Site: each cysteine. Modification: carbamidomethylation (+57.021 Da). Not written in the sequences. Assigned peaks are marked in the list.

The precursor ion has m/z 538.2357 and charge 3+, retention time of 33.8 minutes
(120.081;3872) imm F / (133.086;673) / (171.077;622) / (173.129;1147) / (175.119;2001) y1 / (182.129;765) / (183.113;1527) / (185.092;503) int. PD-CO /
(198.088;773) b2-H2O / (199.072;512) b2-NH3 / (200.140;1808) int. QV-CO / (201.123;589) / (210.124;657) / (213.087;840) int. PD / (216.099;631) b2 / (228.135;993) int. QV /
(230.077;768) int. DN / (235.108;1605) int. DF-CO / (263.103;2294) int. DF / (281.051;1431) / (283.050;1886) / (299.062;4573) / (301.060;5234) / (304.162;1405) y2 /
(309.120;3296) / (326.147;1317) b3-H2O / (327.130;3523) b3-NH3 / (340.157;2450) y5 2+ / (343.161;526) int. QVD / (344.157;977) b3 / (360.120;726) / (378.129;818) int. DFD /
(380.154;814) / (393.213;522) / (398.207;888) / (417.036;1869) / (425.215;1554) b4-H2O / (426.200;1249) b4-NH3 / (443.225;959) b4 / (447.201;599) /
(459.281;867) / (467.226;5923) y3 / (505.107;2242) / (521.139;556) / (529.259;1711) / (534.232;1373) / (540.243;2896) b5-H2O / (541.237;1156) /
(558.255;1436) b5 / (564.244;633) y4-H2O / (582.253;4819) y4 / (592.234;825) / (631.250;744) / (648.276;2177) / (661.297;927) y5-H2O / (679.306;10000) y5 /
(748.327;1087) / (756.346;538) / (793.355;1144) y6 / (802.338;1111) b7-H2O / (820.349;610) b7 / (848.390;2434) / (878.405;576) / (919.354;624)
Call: QSQVDFDNPDYER (99%)
Formula: C68H97N19O27 | Bond coverage: 10 of 12 | Source protein: Hypoxia-inducible factor 1-alpha inhibitor (HIF1AN, Q9NWT6) | Location: 239-251 | Taxon: Homo sapiens | Measured neutral mass: 1611.685 Da | Order not fixed by the main ion series: Q1-S2, F6-D7

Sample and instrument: The sample was sourced from Homo sapiens. Digestion enzyme: trypsin. The data were collected using HCD fragmentation.